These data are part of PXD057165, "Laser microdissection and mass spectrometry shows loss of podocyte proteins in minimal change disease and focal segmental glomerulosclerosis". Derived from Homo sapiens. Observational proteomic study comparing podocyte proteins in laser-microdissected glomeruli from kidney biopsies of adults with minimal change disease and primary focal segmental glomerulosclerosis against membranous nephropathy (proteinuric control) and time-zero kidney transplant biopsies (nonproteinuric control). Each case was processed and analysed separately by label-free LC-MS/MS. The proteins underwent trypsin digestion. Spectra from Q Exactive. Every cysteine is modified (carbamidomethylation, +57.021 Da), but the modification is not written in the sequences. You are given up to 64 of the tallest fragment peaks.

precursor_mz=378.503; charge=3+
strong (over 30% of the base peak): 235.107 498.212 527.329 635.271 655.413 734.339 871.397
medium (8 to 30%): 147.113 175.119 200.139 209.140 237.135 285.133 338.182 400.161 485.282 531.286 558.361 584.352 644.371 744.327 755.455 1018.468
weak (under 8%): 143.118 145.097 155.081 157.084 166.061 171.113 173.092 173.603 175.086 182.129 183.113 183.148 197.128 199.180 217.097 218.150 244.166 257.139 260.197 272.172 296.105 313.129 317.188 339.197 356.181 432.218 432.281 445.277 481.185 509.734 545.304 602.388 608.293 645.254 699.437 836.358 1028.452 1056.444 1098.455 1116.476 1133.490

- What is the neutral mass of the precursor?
  Using (m/z − 1.00728) × 3, the mass is 1132.487 Da.

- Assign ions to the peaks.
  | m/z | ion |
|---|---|
| 175.119 | y_1 |
| 338.182 | y_2 |
| 498.212 | y_3 |
| 635.271 | y_4 |
| 734.339 | y_5 |
| 871.397 | y_6 |
| 1018.468 | y_7 |
| 509.734 | y_7 2+ |
| 400.161 | b_3 |
| 481.185 | y_3-NH3 |
| 235.107 | a_2 |
| 1133.490 | precursor |
| 209.140 | internal-HV-CO |
| 237.135 | internal-HV |
| 257.139 | internal-FH-CO |
| 285.133 | internal-FH |

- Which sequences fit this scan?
  * DFHVHCYR: almost certain

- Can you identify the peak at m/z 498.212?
  m/z 498.212: y_3, the last 3 residues (CYR), charge 1+.